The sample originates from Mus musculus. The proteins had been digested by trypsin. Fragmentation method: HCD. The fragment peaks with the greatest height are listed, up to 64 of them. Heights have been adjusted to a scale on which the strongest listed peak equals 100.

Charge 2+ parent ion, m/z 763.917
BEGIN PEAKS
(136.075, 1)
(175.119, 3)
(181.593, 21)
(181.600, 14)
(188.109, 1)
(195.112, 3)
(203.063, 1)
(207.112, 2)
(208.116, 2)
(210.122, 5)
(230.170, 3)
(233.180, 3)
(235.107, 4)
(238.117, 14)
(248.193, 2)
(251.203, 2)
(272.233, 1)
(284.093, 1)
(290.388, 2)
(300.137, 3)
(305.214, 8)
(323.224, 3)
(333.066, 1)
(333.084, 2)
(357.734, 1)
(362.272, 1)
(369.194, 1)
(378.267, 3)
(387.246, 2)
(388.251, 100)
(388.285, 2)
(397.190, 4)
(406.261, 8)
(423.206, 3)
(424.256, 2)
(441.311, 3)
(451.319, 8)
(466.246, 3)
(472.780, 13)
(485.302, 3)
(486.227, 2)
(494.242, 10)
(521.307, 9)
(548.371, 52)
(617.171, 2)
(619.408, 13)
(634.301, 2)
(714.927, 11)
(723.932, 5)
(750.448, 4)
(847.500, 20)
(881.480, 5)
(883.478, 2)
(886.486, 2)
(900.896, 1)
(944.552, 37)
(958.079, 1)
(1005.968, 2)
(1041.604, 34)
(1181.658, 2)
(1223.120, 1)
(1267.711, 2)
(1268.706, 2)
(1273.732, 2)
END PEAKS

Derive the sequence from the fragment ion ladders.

The 2+ precursor at m/z 763.917 corresponds to a neutral mass of 1525.819 Da.

The y series is read from the C-terminus and starts from water plus a proton (19.018):
y1 451.319: +432.301 = K(+304.21)
y2 548.371: +97.052 = P
y3 619.408: +71.037 = A
y4 750.448: +131.040 = M
y5 847.500: +97.052 = P
y6 944.552: +97.052 = P
y7 1041.604: +97.052 = P
Taking the last y ion from MH+ leaves 485.22 = T(+79.97) with the terminal +304.21

The peptide that matches is (+304.21)-T(+79.97)PPPMAPK(+304.21), with a calculated mass of 1525.822 Da.

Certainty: very strong, 99%
Ion assignments:
| m/z | ion |
|---|---|
| 195.112 | int. PP |
| 300.137 | int. PMA |
| 305.214 | tag ion |
| 397.190 | int. PPMA |
| 423.206 | int. PPPM |
| 424.256 | y5(2+) |
| 451.319 | y1 |
| 472.780 | y6(2+) |
| 485.302 | b2-H3PO4 |
| 486.227 | b1 |
| 494.242 | int. PPPMA |
| 521.307 | y7(2+) |
| 548.371 | y2 |
| 619.408 | y3 |
| 714.927 | parent-H3PO4(2+) |
| 750.448 | y4 |
| 847.500 | y5 |
| 881.480 | b6-H3PO4 |
| 944.552 | y6 |
| 1041.604 | y7 |